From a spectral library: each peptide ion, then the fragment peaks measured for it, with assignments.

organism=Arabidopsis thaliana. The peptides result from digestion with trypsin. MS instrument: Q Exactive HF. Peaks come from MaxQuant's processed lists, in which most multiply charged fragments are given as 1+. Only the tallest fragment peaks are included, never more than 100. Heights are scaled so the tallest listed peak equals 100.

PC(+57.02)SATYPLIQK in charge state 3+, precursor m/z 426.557
- 91.055 = 3
- 101.071 = 3 (immonium Q)
- 102.055 = 2
- 104.053 = 3
- 110.072 = 6
- 114.092 = 5
- 115.087 = 2
- 119.049 = 4
- 120.081 = 18
- 124.076 = 2
- 129.102 = 23 (y1-H2O)
- 130.086 = 7 (y1-NH3)
- 131.118 = 2
- 133.043 = 2 (immonium C(cam))
- 136.076 = 100 (immonium Y)
- 141.103 = 3
- 143.118 = 2
- 145.097 = 2
- 147.113 = 14 (y1)
- 157.097 = 7
- 159.091 = 2
- 159.113 = 23
- 169.097 = 2
- 173.128 = 17
- 175.119 = 8
- 183.113 = 2
- 183.149 = 11 (PL-CO internal)
- 185.093 = 4
- 185.165 = 2
- 187.108 = 14
- 187.144 = 7
- 197.129 = 2
- 199.181 = 4 (LI-CO internal)
- 200.138 = 3
- 201.123 = 11
- 203.125 = 2
- 211.144 = 15 (PL internal)
- 215.139 = 4
- 217.135 = 2
- 218.151 = 5
- 219.152 = 3
- 227.176 = 2 (LI internal)
- 228.135 = 3
- 230.096 = 5 (a2)
- 233.165 = 3
- 236.104 = 3
- 240.135 = 2
- 242.150 = 6 (IQ internal)
- 244.165 = 8
- 249.159 = 4
- 257.161 = 6 (y2-H2O)
- 258.091 = 15 (b2)
- 258.143 = 11 (y2-NH3)
- 258.615 = 5
- 275.170 = 11 (y2)
- 282.183 = 3
- 320.124 = 2
- 322.187 = 22
- 324.227 = 4 (PLI internal)
- 331.235 = 2
- 332.162 = 3
- 345.122 = 7 (b3)
- 370.685 = 4
- 374.212 = 2
- 388.164 = 3 (a4)
- 388.255 = 21 (y3)
- 398.148 = 4 (b4-H2O)
- 402.145 = 2
- 407.229 = 4
- 416.159 = 10 (b4)
- 437.214 = 5
- 452.286 = 6 (PLIQ internal)
- 489.214 = 3 (a5)
- 499.197 = 30 (b5-H2O)
- 501.340 = 14 (y4)
- 513.315 = 6
- 517.208 = 18 (b5)
- 520.313 = 2
- 521.246 = 2
- 535.325 = 4
- 536.326 = 9
- 552.241 = 14
- 592.284 = 2
- 598.392 = 91 (y5)
- 650.351 = 5
- 651.352 = 16
- 652.267 = 2
- 662.260 = 5 (b6-H2O)
- 665.317 = 25
- 667.381 = 7
- 680.264 = 4 (b6)
- 720.378 = 2
- 737.381 = 9
- 738.386 = 54
- 740.370 = 3
- 748.367 = 2
- 764.435 = 15
- 766.374 = 9
- 776.359 = 3
- 1033.583 = 3
Estimated confidence: 0.99